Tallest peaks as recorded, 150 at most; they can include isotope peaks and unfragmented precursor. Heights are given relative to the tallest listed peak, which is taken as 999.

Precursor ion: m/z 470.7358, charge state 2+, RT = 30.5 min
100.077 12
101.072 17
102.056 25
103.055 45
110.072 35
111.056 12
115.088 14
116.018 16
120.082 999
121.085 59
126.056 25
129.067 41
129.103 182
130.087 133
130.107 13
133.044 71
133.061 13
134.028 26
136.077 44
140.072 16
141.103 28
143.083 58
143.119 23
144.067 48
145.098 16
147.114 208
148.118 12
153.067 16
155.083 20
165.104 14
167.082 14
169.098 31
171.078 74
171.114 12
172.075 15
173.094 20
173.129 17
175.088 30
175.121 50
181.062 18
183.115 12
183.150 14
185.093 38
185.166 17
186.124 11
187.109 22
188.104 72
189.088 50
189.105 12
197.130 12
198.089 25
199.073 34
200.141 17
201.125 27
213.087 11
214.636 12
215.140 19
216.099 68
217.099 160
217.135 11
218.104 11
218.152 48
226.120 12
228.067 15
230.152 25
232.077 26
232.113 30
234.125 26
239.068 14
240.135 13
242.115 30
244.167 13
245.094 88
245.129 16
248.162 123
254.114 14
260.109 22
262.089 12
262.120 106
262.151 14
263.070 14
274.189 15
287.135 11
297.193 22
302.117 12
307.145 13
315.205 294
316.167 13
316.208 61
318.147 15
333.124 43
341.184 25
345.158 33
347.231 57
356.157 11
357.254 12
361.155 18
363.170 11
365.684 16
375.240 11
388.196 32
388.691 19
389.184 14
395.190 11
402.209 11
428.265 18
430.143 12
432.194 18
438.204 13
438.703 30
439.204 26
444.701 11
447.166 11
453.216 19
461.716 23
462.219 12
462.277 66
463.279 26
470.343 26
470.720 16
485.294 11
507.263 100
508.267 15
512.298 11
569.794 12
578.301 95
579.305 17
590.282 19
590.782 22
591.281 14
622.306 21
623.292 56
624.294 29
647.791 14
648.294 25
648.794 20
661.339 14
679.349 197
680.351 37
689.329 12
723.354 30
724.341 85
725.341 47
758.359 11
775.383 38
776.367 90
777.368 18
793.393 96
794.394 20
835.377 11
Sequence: FNTAC[Carbamidomethyl]VTK
Reliability: firm, 99%
PTMs: carbamidomethylation on C5
Explained intensity: 56%
Backbone bonds with an ion: 7 of 7
Protein match: Succinate dehydrogenase [ubiquinone] flavoprotein subunit, mitochondrial (SDHA, P31040)
Taxon: Homo sapiens
Order taken from the database: none
Peaks accounted for: 147.114 y1; 248.162 y2; 347.231 y3; 507.263 y4; 578.301 y5; 679.349 y6; 793.393 y7; 262.120 b2; 363.170 b3; 129.103 y1-18; 130.087 y1-17; 230.152 y2-18; 245.129 y4-18^2; 661.339 y6-18; 775.383 y7-18; 776.367 y7-17; 388.196 y7-18^2; 388.691 y7-17^2; 245.094 b2-17; 345.158 b3-18; 234.125 a2; 145.098 internal TA-28; 155.083 internal TA-18; 173.094 internal TA; 173.129 internal VT-28; 183.115 internal VT-18; 188.104 internal NT-28; 198.089 internal NT-18; 201.125 internal VT; 216.099 internal NT; 232.077 internal AC[Carbamidomethyl]; 232.113 internal C[Carbamidomethyl]V-28; 260.109 internal C[Carbamidomethyl]V; 287.135 internal NTA; 333.124 internal TAC[Carbamidomethyl]; 361.155 internal C[Carbamidomethyl]VT; 432.194 internal TAC[Carbamidomethyl]V; 447.166 internal NTAC[Carbamidomethyl]; 120.082 imm F; 133.044 imm C(cam); 121.085 imm F 13C; 130.107 y1-18 13C; 148.118 y1 13C; 189.105 internal NT-28 13C; 508.267 y4 13C; 579.305 y5 13C; 680.351 y6 13C; 777.368 y7-17 13C; 794.394 y7 13C

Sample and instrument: The sample was taken from Homo sapiens. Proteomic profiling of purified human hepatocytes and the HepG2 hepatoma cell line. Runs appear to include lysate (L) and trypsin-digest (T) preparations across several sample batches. Recorded for this sample: method: Q Exactive, LC-MS/MS. For these spectra the fragmentation method was HCD.